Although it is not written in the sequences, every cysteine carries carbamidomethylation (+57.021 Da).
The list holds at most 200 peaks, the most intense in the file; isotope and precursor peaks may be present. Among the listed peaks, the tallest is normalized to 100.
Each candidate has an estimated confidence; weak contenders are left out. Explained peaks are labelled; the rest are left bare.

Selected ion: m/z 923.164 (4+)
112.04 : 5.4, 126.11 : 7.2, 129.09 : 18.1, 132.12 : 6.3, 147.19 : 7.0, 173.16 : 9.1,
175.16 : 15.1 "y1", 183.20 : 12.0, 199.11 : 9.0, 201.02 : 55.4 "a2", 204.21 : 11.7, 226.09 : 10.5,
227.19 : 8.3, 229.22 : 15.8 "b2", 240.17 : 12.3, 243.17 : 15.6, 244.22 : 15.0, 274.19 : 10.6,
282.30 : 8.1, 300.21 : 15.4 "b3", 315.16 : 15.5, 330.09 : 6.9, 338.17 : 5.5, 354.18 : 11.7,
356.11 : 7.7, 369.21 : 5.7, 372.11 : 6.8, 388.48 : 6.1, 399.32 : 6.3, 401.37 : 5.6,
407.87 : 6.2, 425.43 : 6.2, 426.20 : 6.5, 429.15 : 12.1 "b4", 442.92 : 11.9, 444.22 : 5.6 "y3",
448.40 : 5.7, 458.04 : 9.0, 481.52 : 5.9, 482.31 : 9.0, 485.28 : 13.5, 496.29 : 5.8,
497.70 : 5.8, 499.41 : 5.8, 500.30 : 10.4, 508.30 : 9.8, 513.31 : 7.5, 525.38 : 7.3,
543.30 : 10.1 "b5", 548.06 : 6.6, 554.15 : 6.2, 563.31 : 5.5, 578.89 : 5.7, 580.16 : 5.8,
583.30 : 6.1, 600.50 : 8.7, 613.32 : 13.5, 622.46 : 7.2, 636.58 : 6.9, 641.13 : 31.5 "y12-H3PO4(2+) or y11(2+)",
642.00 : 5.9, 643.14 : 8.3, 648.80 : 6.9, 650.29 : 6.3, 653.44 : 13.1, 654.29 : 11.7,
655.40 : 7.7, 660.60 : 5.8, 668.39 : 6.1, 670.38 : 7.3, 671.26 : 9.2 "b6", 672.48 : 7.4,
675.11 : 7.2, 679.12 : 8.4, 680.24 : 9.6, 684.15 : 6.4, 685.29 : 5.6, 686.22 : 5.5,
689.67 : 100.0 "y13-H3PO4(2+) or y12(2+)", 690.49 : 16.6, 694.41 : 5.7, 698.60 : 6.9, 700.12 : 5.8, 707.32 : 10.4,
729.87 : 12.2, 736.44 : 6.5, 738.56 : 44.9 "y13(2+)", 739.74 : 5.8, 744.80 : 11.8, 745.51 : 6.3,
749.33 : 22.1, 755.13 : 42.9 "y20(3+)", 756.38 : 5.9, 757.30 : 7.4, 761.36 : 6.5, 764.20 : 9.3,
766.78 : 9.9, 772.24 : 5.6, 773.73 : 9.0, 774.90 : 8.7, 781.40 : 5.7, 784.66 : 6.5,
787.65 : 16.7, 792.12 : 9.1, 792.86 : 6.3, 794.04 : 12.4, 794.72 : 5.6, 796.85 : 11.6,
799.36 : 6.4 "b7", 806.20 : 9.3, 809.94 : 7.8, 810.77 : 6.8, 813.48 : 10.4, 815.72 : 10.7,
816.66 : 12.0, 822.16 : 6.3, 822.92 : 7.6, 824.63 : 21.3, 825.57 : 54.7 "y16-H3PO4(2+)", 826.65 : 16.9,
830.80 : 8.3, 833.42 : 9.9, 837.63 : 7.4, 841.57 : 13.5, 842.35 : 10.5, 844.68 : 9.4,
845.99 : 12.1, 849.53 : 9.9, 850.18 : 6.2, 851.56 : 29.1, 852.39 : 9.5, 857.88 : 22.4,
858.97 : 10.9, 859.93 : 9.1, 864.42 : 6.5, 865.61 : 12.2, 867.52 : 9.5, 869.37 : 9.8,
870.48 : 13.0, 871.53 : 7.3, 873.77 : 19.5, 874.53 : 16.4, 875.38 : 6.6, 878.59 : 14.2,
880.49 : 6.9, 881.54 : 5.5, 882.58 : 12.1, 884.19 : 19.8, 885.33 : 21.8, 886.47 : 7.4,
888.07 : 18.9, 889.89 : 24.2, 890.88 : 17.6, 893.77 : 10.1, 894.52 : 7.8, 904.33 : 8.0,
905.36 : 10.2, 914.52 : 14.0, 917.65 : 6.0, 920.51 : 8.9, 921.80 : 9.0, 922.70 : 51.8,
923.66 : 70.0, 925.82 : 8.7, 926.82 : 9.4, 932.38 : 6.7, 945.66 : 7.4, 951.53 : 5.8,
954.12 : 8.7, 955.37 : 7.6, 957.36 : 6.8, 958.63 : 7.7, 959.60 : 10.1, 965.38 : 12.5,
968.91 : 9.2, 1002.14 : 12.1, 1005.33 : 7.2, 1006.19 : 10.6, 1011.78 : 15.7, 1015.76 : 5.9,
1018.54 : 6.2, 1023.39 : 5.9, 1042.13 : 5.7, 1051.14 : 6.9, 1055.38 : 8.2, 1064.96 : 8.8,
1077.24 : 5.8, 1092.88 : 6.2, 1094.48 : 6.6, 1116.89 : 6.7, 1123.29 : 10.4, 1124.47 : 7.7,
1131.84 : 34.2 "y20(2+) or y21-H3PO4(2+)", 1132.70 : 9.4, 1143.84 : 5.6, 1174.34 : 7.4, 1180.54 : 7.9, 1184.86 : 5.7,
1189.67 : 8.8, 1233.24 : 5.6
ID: EVAENQQNQSSDPEEEKGSQPPPAAESQS[Phospho]SLRR (tentative, 45%); EVAENQQNQSSDPEEEKGSQPPPAAESQSS[Phospho]LRR (tentative, 40%); EVAENQQNQSSDPEEEKGSQPPPAAES[Phospho]QSSLRR (doubtful, 15%)
The peaks do not settle the modification site.
From protein: Band 4.1-like protein 2 (EPB41L2, O43491)
Species: Homo sapiens

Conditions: In terms of species, the sample is from Homo sapiens. Mass spectrometer used: Orbitrap Fusion Lumos. Fragment m/z values are accurate only to about 0.5.